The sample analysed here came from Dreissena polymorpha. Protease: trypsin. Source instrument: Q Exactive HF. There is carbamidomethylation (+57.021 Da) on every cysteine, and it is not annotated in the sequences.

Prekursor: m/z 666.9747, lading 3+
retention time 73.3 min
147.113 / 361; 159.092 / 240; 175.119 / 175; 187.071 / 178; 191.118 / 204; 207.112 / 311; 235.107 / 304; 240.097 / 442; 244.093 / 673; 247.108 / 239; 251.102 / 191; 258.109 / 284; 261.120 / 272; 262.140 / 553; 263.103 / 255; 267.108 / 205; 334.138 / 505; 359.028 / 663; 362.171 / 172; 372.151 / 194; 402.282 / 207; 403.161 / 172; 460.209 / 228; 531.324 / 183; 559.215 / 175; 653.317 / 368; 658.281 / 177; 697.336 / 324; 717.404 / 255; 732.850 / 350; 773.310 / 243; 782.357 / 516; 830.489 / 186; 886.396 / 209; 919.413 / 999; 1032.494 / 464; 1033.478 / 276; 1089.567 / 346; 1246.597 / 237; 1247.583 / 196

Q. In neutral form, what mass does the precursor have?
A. The value is 1997.902 Da, the product of (m/z − 1.00728) and 3.

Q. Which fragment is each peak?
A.
147.113,y1 +K
262.140,y2 +D
653.317,y5 +YEV
782.357,y6 +E
919.413,y7 +H
460.209,y7++
1032.494,y8 +I
1246.597,y10 +DV
697.336,y11++ +F
732.850,y12++ +A
244.093,b3 +GGE
372.151,b4 +Q
187.071,int. GE
207.112,int. YA-CO
235.107,int. YA
240.097,int. EQ-H2O
258.109,int. EQ
263.103,int. FD
267.108,int. HE
334.138,int. AFD
362.171,int. FDV
559.215,int. HEYE

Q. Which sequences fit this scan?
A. GGEQYAFDVIHEYEVDK (confident)

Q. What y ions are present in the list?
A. y1, y2, y5, y6, y7, y8, y10, y11 and y12.

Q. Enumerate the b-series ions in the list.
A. b3 and b4.